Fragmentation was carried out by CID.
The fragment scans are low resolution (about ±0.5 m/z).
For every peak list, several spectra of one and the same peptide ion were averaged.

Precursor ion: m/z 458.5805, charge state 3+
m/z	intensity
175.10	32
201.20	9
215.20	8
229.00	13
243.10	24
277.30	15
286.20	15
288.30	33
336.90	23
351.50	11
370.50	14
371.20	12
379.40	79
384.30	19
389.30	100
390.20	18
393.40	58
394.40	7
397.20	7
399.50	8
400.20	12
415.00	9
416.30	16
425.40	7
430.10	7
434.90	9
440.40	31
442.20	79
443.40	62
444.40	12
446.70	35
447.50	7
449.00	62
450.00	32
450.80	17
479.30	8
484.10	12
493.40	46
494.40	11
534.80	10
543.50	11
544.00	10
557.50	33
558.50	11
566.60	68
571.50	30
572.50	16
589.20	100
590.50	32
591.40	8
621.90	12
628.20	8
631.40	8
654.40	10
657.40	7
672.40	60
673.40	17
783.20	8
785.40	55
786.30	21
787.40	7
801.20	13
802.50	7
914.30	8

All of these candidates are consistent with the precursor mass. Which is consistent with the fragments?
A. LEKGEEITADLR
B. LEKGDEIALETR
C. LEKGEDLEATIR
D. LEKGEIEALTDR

LEKGEDLEATIR, labeled C. How many b and y ions match? 9 for A, 12 for B, 16 for C and 7 for D.

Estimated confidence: 0.99
Fragment assignments: y1 (175.10); y2 (288.30); y3 (389.30); y5 (589.20); y10 2+ (566.60); b2 (243.10); b3 (371.20); b6 (672.40); b6 2+ (336.90); b7 (785.40); b7 2+ (393.40); b8 (914.30); b9 2+ (493.40); b10 2+ (544.00); b7-H2O 2+ (384.30); b10-H2O 2+ (534.80); y7-H2O 2+ or a4 (400.20); b5 or y10-H2O 2+ (557.50); y3 isotope (390.20); b6 isotope (673.40); b7 isotope (786.30)